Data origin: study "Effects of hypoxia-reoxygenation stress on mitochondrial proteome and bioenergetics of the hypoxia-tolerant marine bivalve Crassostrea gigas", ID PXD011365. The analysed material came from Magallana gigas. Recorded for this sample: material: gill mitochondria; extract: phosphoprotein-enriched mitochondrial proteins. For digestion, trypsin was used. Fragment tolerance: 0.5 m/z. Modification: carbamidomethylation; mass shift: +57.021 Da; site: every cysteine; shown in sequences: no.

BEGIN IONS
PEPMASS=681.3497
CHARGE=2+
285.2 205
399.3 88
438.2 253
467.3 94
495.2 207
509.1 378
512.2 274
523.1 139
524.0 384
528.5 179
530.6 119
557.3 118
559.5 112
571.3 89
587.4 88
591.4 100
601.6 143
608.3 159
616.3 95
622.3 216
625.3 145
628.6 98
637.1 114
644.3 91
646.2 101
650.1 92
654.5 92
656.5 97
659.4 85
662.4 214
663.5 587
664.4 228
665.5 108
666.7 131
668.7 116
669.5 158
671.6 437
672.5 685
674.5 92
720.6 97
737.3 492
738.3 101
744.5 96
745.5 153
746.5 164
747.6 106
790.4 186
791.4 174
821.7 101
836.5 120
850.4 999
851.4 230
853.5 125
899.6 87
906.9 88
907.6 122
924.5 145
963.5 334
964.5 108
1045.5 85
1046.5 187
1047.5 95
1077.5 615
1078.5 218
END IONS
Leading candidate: NGLNILDIACMK (50%); else NGLNILDLACMK (50%)
These differ only by I and L, which have the same mass.
Observed mass: 1360.685 Da
Ion assignments (best match):
  438.2 y3
  509.1 y4
  622.3 y5
  737.3 y6
  850.4 y7
  963.5 y8
  1077.5 y9
  285.2 b3
  399.3 b4
  512.2 b5
  625.3 b6
  853.5 b8
  924.5 b9
  495.2 b5-NH3
  608.3 b6-NH3
  672.5 precursor-H2O++
  738.3 y6 M+1
  851.4 y7 M+1
  964.5 y8 M+1
  1078.5 y9 M+1